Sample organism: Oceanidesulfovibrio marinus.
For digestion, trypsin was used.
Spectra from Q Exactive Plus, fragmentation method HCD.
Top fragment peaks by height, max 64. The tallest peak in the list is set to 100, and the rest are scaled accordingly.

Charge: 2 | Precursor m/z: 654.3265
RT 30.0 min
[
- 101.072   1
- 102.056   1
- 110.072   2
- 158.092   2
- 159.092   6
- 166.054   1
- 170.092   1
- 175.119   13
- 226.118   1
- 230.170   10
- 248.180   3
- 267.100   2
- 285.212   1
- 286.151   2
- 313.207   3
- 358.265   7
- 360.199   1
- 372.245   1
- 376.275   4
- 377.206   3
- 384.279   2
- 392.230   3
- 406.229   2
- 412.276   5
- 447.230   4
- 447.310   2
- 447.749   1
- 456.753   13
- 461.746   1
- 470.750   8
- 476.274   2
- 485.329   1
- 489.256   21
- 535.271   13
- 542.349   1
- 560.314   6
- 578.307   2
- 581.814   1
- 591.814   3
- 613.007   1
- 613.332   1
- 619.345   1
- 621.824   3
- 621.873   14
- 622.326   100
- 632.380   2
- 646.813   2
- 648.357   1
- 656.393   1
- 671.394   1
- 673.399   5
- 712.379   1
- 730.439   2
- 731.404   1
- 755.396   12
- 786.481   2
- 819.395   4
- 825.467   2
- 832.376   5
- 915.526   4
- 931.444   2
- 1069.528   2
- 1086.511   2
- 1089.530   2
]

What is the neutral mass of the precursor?
Applying (m/z − 1.00728) × 2 yields 1306.638 Da.

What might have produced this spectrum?
1) [TMT6plex]-M[Oxidation]VPMDWQR (confidence 0.99)

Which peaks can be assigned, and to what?
imm. Q 101.072
y1-17 158.092
imm. W 159.092
y1 175.119
cleaved tag 230.170
y2-17 286.151
b1 377.206
b2-64 412.276
b2 476.274
y3 489.256
parent-64^2 622.326
b5-64 755.396
b5 819.395
y6 832.376
y7 931.444
b7-64 1069.528

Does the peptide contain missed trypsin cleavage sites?
Zero missed sites.